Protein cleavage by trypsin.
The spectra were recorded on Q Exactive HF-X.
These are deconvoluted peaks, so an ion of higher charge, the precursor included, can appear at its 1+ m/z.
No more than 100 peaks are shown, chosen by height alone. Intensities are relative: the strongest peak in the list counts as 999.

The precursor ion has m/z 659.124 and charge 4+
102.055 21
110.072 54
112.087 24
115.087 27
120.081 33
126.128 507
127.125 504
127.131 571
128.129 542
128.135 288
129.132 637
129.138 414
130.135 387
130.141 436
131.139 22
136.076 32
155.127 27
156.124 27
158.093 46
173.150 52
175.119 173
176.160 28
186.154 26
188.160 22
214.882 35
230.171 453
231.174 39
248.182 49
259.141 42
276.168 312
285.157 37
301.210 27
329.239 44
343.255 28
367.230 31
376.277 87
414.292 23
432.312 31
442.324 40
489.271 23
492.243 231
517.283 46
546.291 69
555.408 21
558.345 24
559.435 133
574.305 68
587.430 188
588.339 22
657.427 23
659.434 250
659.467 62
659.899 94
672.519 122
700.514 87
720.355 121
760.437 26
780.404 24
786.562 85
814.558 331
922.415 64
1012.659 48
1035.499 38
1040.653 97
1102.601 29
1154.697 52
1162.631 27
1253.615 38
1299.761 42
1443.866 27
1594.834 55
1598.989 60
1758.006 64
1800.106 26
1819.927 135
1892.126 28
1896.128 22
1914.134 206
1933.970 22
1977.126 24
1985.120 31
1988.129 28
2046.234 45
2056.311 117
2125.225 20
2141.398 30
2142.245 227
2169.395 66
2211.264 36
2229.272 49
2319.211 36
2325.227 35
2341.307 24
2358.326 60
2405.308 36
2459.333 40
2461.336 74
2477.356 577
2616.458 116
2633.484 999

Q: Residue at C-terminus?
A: R, arginine.

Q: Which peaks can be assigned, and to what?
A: 175.119 is y1, 276.168 is y2, 492.243 is y4, 720.355 is y6, 922.415 is y8, 1035.499 is y9, 1819.927 is y14, 1933.970 is y15, 587.430 is b1, 700.514 is b2, 814.558 is b3, 1040.653 is b5, 1154.697 is b6, 1598.989 is b8, 1914.134 is b11, 2142.245 is b13, 2229.272 is b14, 2358.326 is b15, 158.093 is y1-NH3, 259.141 is y2-NH3, 1896.128 is b11-H2O, 2125.225 is b13-NH3, 2211.264 is b14-H2O, 2341.307 is b15-NH3, 559.435 is a1, 672.519 is a2, 786.562 is a3, 1012.659 is a5, 2633.484 is p, 102.055 is imm(E), 112.087 is imm(R-NH3), 230.171 is whole tag, 126.128 is tag reporter, 127.125 is tag reporter, 127.131 is tag reporter, 128.129 is tag reporter, 128.135 is tag reporter, 129.132 is tag reporter, 129.138 is tag reporter, 130.135 is tag reporter, 130.141 is tag reporter, 131.139 is tag reporter, 231.174 is whole tag 13C

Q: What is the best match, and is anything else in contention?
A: [TMT6plex]-K[TMT6plex]INPENSK[TMT6plex]LSDLDSETR (0.99)

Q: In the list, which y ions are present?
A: y1, y2, y4, y6, y8, y9, y14 and y15.

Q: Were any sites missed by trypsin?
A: 2: after K1 and K8.